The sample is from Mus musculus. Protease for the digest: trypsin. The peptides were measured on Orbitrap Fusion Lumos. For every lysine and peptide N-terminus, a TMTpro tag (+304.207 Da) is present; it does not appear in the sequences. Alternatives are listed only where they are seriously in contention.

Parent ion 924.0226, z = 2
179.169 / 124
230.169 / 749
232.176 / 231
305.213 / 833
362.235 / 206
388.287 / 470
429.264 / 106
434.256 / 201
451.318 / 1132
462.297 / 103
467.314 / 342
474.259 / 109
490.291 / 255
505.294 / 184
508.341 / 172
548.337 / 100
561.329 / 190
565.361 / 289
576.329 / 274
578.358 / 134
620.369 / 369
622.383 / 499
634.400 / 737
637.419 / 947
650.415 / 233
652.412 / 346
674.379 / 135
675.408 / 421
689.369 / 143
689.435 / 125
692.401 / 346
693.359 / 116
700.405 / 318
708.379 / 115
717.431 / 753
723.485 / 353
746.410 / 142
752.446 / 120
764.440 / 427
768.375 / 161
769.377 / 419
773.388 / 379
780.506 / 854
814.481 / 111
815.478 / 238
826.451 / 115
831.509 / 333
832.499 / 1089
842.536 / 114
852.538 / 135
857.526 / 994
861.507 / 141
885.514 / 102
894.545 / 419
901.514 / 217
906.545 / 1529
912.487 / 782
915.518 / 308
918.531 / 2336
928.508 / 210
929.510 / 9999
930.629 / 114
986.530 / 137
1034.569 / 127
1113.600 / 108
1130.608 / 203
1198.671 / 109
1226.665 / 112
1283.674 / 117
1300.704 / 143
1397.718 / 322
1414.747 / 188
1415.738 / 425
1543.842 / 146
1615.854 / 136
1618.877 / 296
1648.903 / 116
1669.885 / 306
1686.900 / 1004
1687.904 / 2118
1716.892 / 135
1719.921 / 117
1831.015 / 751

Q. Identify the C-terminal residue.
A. K, lysine.

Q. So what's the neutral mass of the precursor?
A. 1846.031 Da, obtained as 2 × (m/z − 1.00728).

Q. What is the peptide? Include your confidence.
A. GGAARPN(deam)GPAAGNK
Est. probability: 99%

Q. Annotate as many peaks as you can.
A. b7 (929.510) | y7 (918.531) | y1 (451.318) | cleaved tag (305.213) | b7-NH3 (912.487) | b5 (717.431) | y3 (622.383) | y4-H2O (675.408) | b5-NH3 (700.405) | y2 (565.361) | b3 (490.291) | a7 (901.514) | b1 (362.235) | y9 (1130.608) | b4 (561.329) | y6 (861.507) | b8 (986.530) | a5 (689.435) | b6 (814.481) | a3 (462.297) | y2-NH3 (548.337)

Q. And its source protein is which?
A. Ras-related protein Rab-5C (Rab5c, P35278), residues 5 to 18.